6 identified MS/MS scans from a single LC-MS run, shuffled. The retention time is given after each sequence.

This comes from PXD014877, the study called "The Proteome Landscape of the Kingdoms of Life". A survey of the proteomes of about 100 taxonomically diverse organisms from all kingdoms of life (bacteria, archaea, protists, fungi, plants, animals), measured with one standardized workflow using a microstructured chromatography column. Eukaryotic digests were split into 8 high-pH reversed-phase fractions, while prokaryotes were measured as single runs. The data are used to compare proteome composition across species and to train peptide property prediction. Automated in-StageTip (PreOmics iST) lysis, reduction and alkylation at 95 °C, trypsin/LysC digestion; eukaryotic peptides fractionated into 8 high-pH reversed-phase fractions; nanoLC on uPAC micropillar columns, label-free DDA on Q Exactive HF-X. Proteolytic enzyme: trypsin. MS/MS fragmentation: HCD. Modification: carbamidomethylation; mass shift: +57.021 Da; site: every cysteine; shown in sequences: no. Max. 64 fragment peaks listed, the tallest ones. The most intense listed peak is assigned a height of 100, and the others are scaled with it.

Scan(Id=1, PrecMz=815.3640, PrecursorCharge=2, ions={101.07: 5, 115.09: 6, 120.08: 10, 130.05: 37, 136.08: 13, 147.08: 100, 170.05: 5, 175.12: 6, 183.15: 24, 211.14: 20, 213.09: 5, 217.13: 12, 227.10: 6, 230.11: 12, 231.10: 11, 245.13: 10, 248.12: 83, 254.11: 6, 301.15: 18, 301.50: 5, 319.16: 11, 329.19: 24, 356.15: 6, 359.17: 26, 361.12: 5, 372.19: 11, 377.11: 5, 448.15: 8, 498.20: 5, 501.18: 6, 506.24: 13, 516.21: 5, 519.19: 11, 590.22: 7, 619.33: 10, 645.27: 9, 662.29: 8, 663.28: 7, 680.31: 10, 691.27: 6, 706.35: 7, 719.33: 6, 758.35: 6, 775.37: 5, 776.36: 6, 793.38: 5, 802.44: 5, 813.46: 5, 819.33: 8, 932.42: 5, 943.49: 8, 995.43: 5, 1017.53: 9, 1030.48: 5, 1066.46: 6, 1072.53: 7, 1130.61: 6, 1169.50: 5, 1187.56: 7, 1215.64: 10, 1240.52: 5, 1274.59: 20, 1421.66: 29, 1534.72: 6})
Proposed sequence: SSPFNFLSCEAAATQ, confident, 99%
Assigned peaks: 101.07 [imm. Q], 120.08 [imm. F], 130.05 [y1-17], 147.08 [y1], 217.13 [PF-28 internal], 230.11 [y2-18], 231.10 [y2-17], 245.13 [PF internal], 248.12 [y2], 254.11 [b3-18], 301.15 [y3-18], 319.16 [y3], 359.17 [PFN internal], 361.12 [CEA internal], 372.19 [y4-18], 377.11 [SCE internal], 448.15 [SCEA internal], 506.24 [PFNF internal], 516.21 [b5-17], 619.33 [PFNFL internal], 662.29 [b6-18], 663.28 [b6-17], 680.31 [b6], 775.37 [b7-18], 776.36 [b7-17], 793.38 [b7], 819.33 [y8-18], 932.42 [y9-18], 1169.50 [b10], 1240.52 [b11]
Eluted at 160.7 min

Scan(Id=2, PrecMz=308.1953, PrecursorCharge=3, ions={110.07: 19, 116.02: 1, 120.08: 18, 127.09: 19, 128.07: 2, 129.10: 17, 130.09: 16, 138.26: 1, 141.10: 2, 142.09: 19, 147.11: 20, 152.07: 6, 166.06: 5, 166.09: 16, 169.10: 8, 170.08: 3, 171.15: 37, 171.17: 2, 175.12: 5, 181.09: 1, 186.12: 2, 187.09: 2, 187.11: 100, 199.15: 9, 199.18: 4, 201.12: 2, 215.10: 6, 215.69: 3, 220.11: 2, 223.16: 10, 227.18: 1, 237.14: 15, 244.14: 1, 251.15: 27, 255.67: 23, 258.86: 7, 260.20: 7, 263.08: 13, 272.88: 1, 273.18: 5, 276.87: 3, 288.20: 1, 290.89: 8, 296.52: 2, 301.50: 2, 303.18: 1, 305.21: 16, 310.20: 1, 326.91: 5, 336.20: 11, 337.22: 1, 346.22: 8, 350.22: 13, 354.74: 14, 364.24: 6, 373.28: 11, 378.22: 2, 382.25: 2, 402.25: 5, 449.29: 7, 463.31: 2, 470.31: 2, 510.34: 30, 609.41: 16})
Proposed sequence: DVVVHLLK, confident, 99%
Assigned peaks: 110.07 [imm. H], 129.10 [y1-18], 130.09 [y1-17], 147.11 [y1], 171.15 [VV-28 internal], 187.11 [a2], 199.15 [VV internal], 199.18 [LL-28 internal], 215.10 [b2], 223.16 [HL-28 internal], 227.18 [LL internal], 237.14 [VH internal], 251.15 [HL internal], 255.67 [y4^2], 260.20 [y2], 305.21 [y5^2], 336.20 [VVH internal], 350.22 [VHL internal], 354.74 [y6^2], 364.24 [HLL internal], 373.28 [y3], 449.29 [VVHL internal], 463.31 [VHLL internal], 510.34 [y4], 609.41 [y5]
Eluted at 95.1 min

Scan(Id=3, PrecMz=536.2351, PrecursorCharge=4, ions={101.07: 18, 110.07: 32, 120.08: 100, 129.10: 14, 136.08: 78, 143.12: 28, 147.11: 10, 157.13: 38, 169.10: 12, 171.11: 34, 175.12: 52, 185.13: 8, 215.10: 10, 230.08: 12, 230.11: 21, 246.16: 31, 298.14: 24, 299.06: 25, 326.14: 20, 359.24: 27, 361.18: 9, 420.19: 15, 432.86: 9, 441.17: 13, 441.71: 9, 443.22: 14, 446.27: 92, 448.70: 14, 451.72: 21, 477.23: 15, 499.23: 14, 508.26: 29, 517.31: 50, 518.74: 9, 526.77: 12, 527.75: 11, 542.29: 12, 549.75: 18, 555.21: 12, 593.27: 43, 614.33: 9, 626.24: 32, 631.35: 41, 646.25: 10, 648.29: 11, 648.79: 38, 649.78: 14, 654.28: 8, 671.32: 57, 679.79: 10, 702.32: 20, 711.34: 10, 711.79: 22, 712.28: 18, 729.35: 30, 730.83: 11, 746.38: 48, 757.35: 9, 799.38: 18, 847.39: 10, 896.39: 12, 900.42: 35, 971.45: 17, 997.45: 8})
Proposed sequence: YGDGTSTFQSTTGHCVHMR, confident, 99%
Assigned peaks: 101.07 [imm. Q], 110.07 [imm. H], 120.08 [imm. F], 136.08 [imm. Y], 175.12 [y1], 230.08 [GDG internal], 420.19 [y6^2], 443.22 [y3], 448.70 [y7^2], 499.23 [y8^2], 542.29 [y4], 549.75 [y9^2], 593.27 [y10^2], 648.29 [y11-18^2], 648.79 [y11-17^2], 702.32 [y5], 730.83 [y12^2], 896.39 [y7], 997.45 [y8]
Eluted at 64.4 min

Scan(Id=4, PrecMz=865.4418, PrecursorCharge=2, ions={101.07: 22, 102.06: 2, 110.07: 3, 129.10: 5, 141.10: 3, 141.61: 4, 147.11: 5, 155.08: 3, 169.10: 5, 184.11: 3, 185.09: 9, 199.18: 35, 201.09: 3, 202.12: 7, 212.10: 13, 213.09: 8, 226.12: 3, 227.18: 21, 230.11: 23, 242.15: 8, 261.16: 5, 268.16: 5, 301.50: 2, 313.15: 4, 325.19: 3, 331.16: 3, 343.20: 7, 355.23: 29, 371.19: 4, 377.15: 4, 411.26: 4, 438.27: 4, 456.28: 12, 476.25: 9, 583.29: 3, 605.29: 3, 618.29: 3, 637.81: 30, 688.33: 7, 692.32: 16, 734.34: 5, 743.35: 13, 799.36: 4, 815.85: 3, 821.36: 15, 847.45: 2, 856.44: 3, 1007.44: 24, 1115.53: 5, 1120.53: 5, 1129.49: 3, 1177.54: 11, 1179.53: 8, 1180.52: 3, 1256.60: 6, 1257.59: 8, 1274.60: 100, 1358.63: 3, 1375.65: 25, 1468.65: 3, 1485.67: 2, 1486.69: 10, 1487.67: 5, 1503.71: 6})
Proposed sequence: IIQTPGLWESESQNK, confident, 99%
Assigned peaks: 101.07 [imm. Q], 102.06 [imm. E], 129.10 [y1-18], 147.11 [y1], 155.08 [PG internal], 199.18 [a2], 202.12 [QT-28 internal], 212.10 [QT-18 internal], 227.18 [b2], 230.11 [QT internal], 242.15 [IQ internal], 261.16 [y2], 268.16 [PGL internal], 325.19 [IQT-18 internal], 343.20 [IQT internal], 355.23 [b3], 438.27 [b4-18], 456.28 [b4], 476.25 [y4], 583.29 [PGLWE internal], 605.29 [y5], 637.81 [y11^2], 688.33 [y12^2], 692.32 [y6], 743.35 [y13-18^2], 821.36 [y7], 856.44 [parent-18^2], 1007.44 [y8], 1120.53 [y9], 1177.54 [y10], 1256.60 [y11-18], 1257.59 [y11-17], 1274.60 [y11], 1358.63 [y12-17], 1375.65 [y12], 1486.69 [y13-17], 1503.71 [y13]
Eluted at 111.3 min

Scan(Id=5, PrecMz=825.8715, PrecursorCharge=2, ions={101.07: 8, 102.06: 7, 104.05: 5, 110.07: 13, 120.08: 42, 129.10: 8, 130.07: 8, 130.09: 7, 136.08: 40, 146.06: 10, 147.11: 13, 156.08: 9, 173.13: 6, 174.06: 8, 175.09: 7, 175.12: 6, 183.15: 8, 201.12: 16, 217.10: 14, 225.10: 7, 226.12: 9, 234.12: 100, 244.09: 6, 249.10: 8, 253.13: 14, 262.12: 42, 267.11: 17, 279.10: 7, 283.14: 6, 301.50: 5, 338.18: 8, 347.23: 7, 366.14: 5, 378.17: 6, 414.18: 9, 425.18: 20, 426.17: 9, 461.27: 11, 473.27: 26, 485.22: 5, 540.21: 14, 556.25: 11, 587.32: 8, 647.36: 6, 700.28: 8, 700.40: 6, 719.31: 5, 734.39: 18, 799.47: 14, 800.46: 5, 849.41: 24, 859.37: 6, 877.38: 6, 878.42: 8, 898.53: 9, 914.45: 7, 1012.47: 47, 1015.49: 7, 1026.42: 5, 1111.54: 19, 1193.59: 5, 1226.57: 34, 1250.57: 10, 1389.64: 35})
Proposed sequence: NFYDVYDSWNSIK, confident, 99%
Assigned peaks: 120.08 [imm. F], 129.10 [y1-18], 130.09 [y1-17], 136.08 [imm. Y], 147.11 [y1], 173.13 [SI-28 internal], 201.12 [SI internal], 234.12 [a2], 262.12 [b2], 279.10 [YD internal], 347.23 [y3], 378.17 [YDV internal], 425.18 [b3], 426.17 [FYD internal], 461.27 [y4], 540.21 [b4], 647.36 [y5], 734.39 [y6], 849.41 [y7], 1012.47 [y8], 1111.54 [y9], 1226.57 [y10], 1389.64 [y11]
Eluted at 151.5 min

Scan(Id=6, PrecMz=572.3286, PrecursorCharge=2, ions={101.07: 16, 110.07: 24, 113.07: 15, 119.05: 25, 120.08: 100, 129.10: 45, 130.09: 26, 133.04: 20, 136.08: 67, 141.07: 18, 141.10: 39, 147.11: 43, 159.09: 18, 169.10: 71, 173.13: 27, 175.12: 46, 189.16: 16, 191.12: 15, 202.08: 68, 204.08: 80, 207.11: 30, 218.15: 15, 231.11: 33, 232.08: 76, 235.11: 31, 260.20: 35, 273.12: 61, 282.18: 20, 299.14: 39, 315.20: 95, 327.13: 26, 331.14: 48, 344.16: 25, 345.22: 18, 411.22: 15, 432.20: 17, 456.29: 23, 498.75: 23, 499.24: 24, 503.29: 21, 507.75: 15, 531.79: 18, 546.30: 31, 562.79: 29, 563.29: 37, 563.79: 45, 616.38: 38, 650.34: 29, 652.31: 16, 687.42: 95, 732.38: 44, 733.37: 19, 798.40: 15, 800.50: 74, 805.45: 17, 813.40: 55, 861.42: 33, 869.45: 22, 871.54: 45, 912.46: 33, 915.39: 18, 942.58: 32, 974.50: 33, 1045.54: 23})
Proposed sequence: SNAALALQLSR, confident, 99%
Assigned peaks: 101.07 [imm. Q], 175.12 [y1], 202.08 [b2], 273.12 [b3], 327.13 [b4-17], 344.16 [b4], 503.29 [y4], 616.38 [y5], 687.42 [y6], 800.50 [y7], 871.54 [y8], 942.58 [y9]
Eluted at 98.9 min